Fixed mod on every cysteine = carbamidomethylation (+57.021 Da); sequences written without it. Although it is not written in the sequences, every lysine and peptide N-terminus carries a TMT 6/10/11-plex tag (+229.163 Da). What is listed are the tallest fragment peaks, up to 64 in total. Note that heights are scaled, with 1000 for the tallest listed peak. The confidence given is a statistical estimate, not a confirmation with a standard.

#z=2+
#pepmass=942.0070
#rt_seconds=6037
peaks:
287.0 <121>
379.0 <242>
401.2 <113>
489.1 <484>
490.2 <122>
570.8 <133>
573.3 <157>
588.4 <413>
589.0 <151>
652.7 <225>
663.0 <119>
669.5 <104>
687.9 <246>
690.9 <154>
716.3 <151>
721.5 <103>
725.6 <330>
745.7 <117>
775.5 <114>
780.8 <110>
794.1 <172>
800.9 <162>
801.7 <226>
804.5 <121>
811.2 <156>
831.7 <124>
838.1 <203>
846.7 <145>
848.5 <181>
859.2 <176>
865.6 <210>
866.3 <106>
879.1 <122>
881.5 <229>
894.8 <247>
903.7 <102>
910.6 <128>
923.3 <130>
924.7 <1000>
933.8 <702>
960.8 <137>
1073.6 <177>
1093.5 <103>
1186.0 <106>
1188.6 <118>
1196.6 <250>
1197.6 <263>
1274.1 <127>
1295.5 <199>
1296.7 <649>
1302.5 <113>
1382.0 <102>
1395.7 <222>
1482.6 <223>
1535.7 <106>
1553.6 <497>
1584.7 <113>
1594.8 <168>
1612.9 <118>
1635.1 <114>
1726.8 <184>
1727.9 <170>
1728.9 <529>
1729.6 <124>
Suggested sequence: TASVVCLLNNFYPR - 50%
Precursor neutral mass: 1881.999 Da
Fragment annotation: 923.3 = y7; 1196.6 = y9; 1295.5 = y10; 489.1 = b3; 588.4 = b4; 1073.6 = b8; 669.5 = b5-H2O; 1594.8 = b12-NH3; 490.2 = b3 iso1

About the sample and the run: The analysed material came from Homo sapiens. BALF supernatant filtered, concentrated, albumin/IgG depleted, acetone precipitated, FASP trypsin digestion, TMT 10-plex labelling, pooled, C18 StageTip high-pH fractionation (10 fractions); nanoLC C18, Orbitrap Fusion Lumos, positive DDA SPS-MS3. Sample conditions: material: bronchoalveolar lavage fluid supernatant; mixed groups: active TB pretreatment and end of treatment in one TMT set; extract: albumin and IgG depleted, C18 StageTip fractionated peptides; fraction: fraction 10. Proteolysis: trypsin. Mass spectrometer: Orbitrap Fusion Lumos. Fragmentation method: CID. Fragment m/z values are accurate only to about 0.5.